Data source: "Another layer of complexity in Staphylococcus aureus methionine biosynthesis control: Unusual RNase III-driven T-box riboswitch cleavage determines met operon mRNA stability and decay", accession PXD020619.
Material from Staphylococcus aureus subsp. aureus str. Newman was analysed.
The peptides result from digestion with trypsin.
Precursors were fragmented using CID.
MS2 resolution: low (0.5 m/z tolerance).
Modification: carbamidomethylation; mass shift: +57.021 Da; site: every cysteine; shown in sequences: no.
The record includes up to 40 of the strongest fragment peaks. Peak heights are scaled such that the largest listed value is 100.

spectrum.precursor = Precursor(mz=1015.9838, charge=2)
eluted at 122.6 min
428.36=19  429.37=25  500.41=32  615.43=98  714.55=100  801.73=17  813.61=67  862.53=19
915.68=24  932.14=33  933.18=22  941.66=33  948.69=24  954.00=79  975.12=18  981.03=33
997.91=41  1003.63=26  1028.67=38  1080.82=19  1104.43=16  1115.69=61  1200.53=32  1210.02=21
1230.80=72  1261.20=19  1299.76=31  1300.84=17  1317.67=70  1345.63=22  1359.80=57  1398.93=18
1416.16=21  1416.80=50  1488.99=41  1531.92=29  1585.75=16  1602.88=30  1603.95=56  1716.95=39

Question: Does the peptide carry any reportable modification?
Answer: Yes. What should be reported: a heavy SILAC label on R18.

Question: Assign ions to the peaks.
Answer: b4 = 428.36 | y3 = 429.37 | y4 = 500.41 | y5 = 615.43 | y6 = 714.55 | y7 = 813.61 | y16++ = 915.68 | y8 = 941.66 | b9 = 1003.63 | y9 = 1028.67 | y10 = 1115.69 | y11 = 1230.80 | b12-H2O = 1299.76 | b12-H2O isotope = 1300.84 | b12 = 1317.67 | y12 = 1359.80 | b13-H2O = 1398.93 | b13 = 1416.80 | y13 = 1488.99 | b14 = 1531.92 | b15-NH3 = 1585.75 | b15 = 1602.88 | y14 = 1603.95 | y15 = 1716.95

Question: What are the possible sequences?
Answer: NSIIDEEDSSQVVDAMLR[Label:13C(6)15N(4)]
Match probability: 99%

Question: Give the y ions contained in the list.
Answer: y3, y4, y5, y6, y7, y8, y9, y10, y11, y12, y13, y14, y15 and y16.

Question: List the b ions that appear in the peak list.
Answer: b4, b9, b12, b13, b14 and b15.

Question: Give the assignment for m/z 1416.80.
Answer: m/z 1416.80 is b13: the first 13 residues (NSIIDEEDSSQVV), charge 1+.

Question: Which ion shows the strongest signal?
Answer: The annotation at m/z 714.55 is y6, which stands for the last 6 residues (VDAMLR), charge 1+.